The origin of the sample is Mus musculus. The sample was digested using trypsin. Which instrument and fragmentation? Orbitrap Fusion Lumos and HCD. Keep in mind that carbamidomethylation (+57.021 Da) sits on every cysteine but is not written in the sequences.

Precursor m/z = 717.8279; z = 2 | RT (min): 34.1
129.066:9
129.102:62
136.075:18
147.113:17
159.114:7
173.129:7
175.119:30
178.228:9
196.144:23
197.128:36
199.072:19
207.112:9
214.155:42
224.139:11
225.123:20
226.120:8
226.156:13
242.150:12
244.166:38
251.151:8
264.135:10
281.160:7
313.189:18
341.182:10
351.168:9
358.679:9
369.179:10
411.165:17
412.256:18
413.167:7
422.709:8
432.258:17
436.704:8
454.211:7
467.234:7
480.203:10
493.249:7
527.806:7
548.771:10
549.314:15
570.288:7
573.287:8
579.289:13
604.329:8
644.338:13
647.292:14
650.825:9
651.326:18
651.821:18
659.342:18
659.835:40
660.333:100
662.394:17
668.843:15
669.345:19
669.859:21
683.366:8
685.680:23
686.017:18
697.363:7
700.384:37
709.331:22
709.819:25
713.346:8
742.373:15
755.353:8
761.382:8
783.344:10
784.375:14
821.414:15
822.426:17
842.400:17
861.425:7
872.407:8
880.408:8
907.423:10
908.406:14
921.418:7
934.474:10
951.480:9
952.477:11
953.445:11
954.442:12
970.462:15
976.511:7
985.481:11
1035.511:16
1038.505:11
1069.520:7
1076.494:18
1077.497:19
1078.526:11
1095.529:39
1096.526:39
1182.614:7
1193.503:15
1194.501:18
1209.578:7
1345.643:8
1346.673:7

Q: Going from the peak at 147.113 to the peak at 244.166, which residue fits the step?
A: A difference of 97.053 is observed; it matches proline (P), residue mass 97.053.

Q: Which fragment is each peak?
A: y1-H2O = 129.102; y1 = 147.113; a2 = 214.155; b2-H2O = 224.139; b2-NH3 = 225.123; y2-H2O = 226.156; b2 = 242.150; y2 = 244.166; b3-H2O = 281.160; y3-H3PO4 = 313.189; b4-NH3 = 369.179; y3 = 411.165; y4-H3PO4 = 412.256; b8-H2O++ = 454.211; y5-H3PO4 = 549.314; y5 = 647.292; y6-H3PO4 = 662.394; precursor-H3PO4++ = 668.843; precursor-H3PO4++ iso1 = 669.345; y7-H3PO4 = 822.426; y8-H3PO4 = 951.480; y9-H3PO4 = 1038.505; y10-H3PO4 = 1095.529; y10-H3PO4 iso1 = 1096.526; y10 = 1193.503; y10 iso1 = 1194.501

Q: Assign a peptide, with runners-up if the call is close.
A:
- QLGSECLHVS(+79.97)PK - 0.99

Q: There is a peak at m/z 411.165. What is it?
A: mz=411.165; ion=y3; description=the last 3 residues (SPK), charge 1+